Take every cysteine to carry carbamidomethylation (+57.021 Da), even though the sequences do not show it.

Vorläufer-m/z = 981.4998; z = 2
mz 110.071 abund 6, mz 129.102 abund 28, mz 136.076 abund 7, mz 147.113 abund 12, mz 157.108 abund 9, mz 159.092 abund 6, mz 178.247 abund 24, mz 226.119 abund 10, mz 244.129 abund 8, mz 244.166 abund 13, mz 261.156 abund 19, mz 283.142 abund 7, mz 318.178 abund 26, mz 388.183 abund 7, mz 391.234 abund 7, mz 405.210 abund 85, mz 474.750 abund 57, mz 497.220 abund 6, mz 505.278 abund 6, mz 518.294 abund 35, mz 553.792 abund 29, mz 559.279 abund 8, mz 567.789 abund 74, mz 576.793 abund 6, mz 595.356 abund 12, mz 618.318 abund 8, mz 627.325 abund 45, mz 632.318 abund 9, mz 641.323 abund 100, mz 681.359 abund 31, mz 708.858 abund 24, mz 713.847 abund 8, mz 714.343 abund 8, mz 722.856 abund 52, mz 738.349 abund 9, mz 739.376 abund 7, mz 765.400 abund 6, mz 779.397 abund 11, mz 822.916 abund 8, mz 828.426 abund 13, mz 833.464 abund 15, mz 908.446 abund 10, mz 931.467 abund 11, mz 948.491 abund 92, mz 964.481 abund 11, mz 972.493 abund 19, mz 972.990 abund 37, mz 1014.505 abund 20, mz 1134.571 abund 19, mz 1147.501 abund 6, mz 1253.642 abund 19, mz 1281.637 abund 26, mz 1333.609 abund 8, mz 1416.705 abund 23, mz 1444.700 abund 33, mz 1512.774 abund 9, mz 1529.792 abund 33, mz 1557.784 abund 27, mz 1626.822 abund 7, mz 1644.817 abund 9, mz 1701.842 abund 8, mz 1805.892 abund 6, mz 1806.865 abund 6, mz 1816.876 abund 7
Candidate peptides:
1. RPVIETHDWFYISGNK: 99%
Chemical formula: C91H132N24O25
Calculated monoisotopic mass: 1960.9795 Da
Precursor mass error: +2.8 ppm
Matched intensity: 80%
Bond coverage: 11 of 15
Measured neutral mass: 1960.985 Da
What each peak is:
mz 110.071 abund 6 imm(H), mz 129.102 abund 28 y1-18, mz 136.076 abund 7 imm(Y), mz 147.113 abund 12 y1, mz 157.108 abund 9 ?, mz 159.092 abund 6 imm(W), mz 178.247 abund 24 ?, mz 226.119 abund 10 ?, mz 244.129 abund 8 y2-17, mz 244.166 abund 13 ?, mz 261.156 abund 19 y2, mz 283.142 abund 7 ?, mz 318.178 abund 26 y3, mz 388.183 abund 7 y4-17, mz 391.234 abund 7 ?, mz 405.210 abund 85 y4, mz 474.750 abund 57 b8(2+), mz 497.220 abund 6 internal WFY, mz 505.278 abund 6 ?, mz 518.294 abund 35 y5, mz 553.792 abund 29 ?, mz 559.279 abund 8 b9-17(2+), mz 567.789 abund 74 b9(2+), mz 576.793 abund 6 ?, mz 595.356 abund 12 b5, mz 618.318 abund 8 ?, mz 627.325 abund 45 ?, mz 632.318 abund 9 b10-18(2+), mz 641.323 abund 100 b10(2+), mz 681.359 abund 31 y6, mz 708.858 abund 24 ?, mz 713.847 abund 8 b11-18(2+), mz 714.343 abund 8 b11-17(2+), mz 722.856 abund 52 b11(2+), mz 738.349 abund 9 ?, mz 739.376 abund 7 ?, mz 765.400 abund 6 ?, mz 779.397 abund 11 b12(2+), mz 822.916 abund 8 b13(2+), mz 828.426 abund 13 y7, mz 833.464 abund 15 b7, mz 908.446 abund 10 b15(2+), mz 931.467 abund 11 b8-17, mz 948.491 abund 92 b8, mz 964.481 abund 11 ?, mz 972.493 abund 19 prec-18(2+), mz 972.990 abund 37 prec-17(2+), mz 1014.505 abund 20 y8, mz 1134.571 abund 19 b9, mz 1147.501 abund 6 ?, mz 1253.642 abund 19 a10, mz 1281.637 abund 26 b10, mz 1333.609 abund 8 ?, mz 1416.705 abund 23 a11, mz 1444.700 abund 33 b11, mz 1512.774 abund 9 ?, mz 1529.792 abund 33 a12, mz 1557.784 abund 27 b12, mz 1626.822 abund 7 b13-18, mz 1644.817 abund 9 b13, mz 1701.842 abund 8 b14, mz 1805.892 abund 6 y15, mz 1806.865 abund 6 ?, mz 1816.876 abund 7 ?

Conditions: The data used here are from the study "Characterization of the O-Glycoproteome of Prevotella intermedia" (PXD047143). Organism(s): Prevotella intermedia ATCC 25611 = DSM 20706. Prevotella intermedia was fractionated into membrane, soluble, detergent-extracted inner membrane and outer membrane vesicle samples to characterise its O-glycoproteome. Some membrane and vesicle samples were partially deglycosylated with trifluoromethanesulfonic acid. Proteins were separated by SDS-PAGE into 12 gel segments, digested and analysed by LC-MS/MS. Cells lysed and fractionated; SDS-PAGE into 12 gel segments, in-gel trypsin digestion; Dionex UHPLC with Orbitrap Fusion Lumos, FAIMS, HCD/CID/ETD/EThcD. Experimental condition: strain: ATCC 25611. The proteins were cleaved with trypsin. Run on Orbitrap Fusion Lumos.